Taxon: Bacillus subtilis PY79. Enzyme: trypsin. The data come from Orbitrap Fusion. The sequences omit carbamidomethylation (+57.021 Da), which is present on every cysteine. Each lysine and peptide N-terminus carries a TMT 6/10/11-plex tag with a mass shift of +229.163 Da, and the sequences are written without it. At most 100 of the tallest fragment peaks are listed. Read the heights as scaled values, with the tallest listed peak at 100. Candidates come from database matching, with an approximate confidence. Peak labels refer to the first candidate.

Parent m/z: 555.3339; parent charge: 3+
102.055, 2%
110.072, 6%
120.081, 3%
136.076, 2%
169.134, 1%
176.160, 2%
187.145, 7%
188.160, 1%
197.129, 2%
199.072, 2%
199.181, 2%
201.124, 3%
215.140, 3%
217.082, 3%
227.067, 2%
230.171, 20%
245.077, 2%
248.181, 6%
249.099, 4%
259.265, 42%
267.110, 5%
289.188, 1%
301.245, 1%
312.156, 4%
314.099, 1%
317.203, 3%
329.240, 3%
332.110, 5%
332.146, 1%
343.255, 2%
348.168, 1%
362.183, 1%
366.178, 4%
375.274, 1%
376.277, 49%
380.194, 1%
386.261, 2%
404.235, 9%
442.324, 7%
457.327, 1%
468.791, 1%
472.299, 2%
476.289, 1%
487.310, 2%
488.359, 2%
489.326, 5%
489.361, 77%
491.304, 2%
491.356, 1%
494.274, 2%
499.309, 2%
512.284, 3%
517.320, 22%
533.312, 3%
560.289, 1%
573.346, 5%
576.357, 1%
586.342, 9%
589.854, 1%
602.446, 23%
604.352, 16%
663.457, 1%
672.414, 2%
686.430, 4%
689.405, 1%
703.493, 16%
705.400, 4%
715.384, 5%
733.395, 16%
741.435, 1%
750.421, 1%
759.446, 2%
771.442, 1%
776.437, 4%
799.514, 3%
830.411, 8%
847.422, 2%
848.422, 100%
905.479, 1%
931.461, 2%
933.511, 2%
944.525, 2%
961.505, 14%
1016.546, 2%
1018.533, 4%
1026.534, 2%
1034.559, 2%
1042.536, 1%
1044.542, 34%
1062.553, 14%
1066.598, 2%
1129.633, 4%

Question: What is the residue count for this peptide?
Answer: The peptide has 11 residues.

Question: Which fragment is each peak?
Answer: 102.06 is immonium E | 187.15 is int(LT-CO) | 197.13 is int(LT-H2O) | 199.07 is int(SE-H2O) | 201.12 is int(SI) | 215.14 is int(LT) | 217.08 is int(SE) | 227.07 is int(ED-H2O) | 230.17 is cleaved tag | 245.08 is int(ED) | 314.10 is int(SED-H2O) | 317.20 is b1 | 332.11 is int(SED) | 376.28 is y1 | 404.24 is b2 | 489.33 is a3 | 489.36 is y2 | 499.31 is b3-H2O | 517.32 is b3 | 576.36 is a4 | 586.34 is b4-H2O | 602.45 is y3 | 604.35 is b4 | 703.49 is y4 | 705.40 is a5 | 715.38 is b5-H2O | 733.40 is b5 | 830.41 is b6-H2O | 848.42 is b6 | 933.51 is a7 | 961.51 is b7 | 1034.56 is a8 | 1044.54 is b8-H2O | 1062.55 is b8

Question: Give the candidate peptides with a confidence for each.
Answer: SSISEDLTIIK
Probability correct: 99%
Probably mixed in: IETLIHELHSEKPSE/4 at m/z 555.81, with 332.15 is y3 | 472.30 is b2 | 573.35 is b3 | 686.43 is b4 | 689.41 is y4 | 799.51 is b5 | 905.48 is y6 | 1042.54 is y7